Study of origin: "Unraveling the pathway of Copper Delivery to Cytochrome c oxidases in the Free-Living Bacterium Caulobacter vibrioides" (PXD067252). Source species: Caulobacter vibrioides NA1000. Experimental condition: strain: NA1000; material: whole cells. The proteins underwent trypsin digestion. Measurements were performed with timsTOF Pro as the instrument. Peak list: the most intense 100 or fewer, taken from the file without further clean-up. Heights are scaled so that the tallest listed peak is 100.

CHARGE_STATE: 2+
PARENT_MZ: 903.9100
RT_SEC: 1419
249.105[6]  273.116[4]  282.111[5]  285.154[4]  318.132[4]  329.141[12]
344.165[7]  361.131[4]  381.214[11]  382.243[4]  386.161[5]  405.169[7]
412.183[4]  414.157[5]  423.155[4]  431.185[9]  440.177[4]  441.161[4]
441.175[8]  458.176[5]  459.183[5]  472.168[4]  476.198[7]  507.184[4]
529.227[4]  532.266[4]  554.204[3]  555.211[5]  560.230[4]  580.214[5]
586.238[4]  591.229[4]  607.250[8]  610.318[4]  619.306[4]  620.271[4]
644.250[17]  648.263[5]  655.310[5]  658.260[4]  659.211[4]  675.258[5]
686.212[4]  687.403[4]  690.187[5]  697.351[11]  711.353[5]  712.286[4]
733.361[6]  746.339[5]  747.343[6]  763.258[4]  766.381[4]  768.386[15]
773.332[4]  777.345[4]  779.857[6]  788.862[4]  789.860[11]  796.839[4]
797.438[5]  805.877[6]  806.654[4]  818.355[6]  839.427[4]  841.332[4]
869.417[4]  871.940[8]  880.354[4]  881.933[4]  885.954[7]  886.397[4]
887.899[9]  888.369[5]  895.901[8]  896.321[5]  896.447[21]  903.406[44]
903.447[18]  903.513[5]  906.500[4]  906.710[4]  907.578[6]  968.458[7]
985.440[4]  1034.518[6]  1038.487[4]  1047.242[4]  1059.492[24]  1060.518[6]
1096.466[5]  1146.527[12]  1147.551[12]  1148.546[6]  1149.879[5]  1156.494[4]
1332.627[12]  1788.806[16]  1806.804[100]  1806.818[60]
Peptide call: TESSANASYGAASQTSFK (99%)
PTMs: none; Calculated mass: 1805.8068 Da; Precursor error: -0.7 ppm; Intensity explained: 27%; Cleavages seen: 10 of 17; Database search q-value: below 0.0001; Source protein: TonB-dependent outer membrane receptor (CCNA_01738, A0A0H3C848); Position in protein: 358-375; Species: Caulobacter vibrioides; Order taken from the database: T1-E2, S4-A5, N6-A7, S8-Y9, Q14-T15, S16-K18
Matched peaks: {"318.132": "b3", "381.214": "y3", "476.198": "b5", "610.318": "y5", "644.250": "b7-NH3", "697.351": "y6", "768.386": "y7", "779.857": "y16-H2O++", "788.862": "y16++", "839.427": "y8", "896.447": "y9", "1146.527": "y11", "1806.804": "precursor"}